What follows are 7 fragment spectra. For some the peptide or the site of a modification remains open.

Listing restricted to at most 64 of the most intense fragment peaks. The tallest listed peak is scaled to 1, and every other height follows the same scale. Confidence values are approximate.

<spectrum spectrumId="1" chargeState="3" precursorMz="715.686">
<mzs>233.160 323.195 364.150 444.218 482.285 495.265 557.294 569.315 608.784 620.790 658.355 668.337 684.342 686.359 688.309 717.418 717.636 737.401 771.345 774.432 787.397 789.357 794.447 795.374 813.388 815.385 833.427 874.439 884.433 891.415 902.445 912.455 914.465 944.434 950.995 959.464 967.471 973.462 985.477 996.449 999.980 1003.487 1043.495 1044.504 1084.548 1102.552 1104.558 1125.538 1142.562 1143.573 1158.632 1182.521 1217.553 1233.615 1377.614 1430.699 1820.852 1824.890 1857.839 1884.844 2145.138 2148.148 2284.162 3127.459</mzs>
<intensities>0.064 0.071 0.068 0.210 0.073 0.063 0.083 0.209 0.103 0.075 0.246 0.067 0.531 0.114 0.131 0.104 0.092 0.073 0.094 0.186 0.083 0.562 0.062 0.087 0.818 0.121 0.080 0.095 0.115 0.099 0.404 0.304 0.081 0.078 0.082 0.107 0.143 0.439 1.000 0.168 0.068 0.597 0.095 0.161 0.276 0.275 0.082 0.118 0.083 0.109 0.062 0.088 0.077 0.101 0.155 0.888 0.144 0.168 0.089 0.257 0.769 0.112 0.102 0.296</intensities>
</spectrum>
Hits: unassigned

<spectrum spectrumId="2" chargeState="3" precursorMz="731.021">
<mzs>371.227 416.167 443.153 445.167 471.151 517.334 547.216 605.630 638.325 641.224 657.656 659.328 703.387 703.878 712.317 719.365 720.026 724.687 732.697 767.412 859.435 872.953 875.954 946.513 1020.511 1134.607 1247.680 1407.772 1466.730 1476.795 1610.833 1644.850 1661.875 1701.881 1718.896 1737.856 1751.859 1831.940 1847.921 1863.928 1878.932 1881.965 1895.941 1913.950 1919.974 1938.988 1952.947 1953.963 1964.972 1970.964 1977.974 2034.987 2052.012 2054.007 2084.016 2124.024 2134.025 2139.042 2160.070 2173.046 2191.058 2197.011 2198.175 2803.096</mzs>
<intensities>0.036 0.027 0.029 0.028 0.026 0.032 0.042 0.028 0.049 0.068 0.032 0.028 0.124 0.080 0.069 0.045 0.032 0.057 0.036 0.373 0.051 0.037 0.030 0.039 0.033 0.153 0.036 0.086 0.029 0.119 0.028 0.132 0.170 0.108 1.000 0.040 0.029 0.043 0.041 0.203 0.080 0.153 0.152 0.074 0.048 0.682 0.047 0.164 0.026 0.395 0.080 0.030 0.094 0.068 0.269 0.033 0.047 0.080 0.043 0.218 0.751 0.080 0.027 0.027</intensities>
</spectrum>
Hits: unidentified

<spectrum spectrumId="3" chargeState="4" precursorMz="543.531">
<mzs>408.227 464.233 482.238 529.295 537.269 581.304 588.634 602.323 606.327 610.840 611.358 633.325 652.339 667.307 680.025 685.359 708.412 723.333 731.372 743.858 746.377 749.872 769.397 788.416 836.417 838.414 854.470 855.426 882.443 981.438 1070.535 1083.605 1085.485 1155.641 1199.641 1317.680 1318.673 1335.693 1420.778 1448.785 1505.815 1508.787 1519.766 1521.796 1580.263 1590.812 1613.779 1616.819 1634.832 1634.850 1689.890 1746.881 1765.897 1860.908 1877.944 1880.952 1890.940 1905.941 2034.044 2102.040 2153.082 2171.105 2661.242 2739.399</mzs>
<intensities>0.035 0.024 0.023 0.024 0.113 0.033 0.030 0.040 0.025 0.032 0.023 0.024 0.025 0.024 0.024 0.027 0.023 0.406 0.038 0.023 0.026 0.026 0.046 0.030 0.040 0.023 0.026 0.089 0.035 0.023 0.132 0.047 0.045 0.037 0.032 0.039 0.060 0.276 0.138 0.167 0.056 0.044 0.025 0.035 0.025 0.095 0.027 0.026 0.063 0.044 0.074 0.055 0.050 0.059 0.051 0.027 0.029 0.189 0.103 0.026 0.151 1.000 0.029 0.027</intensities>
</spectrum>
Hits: none found

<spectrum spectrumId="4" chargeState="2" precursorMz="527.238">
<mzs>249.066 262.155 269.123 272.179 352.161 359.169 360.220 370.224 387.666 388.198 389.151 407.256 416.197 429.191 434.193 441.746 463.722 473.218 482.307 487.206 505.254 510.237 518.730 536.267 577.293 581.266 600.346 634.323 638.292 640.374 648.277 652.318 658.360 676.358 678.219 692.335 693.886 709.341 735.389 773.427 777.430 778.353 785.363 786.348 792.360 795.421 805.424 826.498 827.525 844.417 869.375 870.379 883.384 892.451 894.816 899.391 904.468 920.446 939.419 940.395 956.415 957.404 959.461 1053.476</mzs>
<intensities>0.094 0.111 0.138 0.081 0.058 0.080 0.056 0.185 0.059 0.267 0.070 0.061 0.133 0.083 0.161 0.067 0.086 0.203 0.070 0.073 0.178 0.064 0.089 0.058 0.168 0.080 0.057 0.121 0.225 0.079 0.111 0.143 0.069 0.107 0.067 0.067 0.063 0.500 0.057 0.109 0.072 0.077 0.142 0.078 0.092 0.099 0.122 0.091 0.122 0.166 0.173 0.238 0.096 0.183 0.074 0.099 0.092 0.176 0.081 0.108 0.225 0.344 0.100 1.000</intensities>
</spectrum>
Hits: no reliable match

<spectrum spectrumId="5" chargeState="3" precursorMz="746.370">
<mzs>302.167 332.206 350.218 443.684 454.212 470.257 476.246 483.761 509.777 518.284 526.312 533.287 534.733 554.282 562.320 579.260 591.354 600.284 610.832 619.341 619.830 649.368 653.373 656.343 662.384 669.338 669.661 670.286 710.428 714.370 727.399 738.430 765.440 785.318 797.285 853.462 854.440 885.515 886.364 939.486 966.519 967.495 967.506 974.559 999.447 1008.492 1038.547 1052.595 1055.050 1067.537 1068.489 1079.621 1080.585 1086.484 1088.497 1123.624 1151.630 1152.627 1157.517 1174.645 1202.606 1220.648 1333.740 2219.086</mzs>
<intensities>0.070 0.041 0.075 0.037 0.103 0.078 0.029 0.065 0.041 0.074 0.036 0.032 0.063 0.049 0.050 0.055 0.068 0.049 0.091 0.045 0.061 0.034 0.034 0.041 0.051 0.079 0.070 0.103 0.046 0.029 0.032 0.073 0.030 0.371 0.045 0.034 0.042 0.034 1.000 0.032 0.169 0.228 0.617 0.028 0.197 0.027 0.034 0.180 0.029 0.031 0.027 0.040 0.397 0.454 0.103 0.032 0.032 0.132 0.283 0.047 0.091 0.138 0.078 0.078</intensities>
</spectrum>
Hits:
  VIHLQFNNIASITDDTFC[Carbamidomethyl]K at M+1 (prob. 0.90)
Mods: carbamidomethylation on C18
Explained intensity: 50%
Marked peaks: y3 454.212, y5 670.286, y6 785.318, y7 886.364, y7²⁺ 443.684, y8 999.447, y9 1086.484, y10 1157.517, y10²⁺ 579.260, b3 350.218, b6 738.430, b8 966.519, b8²⁺ 483.761, b11²⁺ 619.341, y9-H2O²⁺ 534.733, b3-H2O 332.206, b11-NH3 1220.648, b11-NH3²⁺ 610.832, b12-NH3 1333.740

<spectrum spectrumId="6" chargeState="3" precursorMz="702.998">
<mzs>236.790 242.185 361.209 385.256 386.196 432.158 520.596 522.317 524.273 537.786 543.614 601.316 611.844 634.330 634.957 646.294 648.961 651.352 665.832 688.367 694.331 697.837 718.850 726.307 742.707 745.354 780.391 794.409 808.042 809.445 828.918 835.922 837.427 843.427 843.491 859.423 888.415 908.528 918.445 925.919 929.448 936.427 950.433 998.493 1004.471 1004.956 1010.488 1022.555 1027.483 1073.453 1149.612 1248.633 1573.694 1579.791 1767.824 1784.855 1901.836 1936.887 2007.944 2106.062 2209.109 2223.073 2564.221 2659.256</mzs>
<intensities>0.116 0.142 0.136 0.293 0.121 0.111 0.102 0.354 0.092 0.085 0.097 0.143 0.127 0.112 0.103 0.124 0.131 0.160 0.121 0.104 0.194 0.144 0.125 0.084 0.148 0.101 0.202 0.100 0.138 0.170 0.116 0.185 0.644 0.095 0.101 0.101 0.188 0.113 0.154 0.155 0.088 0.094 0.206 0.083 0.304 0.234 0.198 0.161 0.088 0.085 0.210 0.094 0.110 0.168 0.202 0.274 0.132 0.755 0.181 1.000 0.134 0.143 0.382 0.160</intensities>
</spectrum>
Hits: unidentified

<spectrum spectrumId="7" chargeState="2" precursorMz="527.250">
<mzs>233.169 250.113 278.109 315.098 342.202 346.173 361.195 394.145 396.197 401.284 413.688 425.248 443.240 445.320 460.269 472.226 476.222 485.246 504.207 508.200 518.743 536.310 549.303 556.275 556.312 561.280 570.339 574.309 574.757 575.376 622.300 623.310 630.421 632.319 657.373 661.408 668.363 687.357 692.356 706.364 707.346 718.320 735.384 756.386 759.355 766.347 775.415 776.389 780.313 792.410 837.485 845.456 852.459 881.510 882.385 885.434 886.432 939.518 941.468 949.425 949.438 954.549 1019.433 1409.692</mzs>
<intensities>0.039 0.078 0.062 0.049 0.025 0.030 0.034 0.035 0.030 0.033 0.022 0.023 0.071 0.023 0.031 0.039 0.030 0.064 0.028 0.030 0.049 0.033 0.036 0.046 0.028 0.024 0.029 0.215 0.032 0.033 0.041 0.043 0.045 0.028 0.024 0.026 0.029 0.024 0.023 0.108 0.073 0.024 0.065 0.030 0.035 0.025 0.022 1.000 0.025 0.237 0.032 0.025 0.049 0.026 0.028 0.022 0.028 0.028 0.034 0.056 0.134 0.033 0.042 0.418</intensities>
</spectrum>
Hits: no peptide assigned

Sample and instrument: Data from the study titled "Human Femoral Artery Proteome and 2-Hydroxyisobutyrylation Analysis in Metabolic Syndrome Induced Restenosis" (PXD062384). Sample source (organism): Homo sapiens. Proteins were subjected to digestion with trypsin. Spectra from timsTOF Pro. These are deconvoluted peaks, so an ion of higher charge, the precursor included, can appear at its 1+ m/z.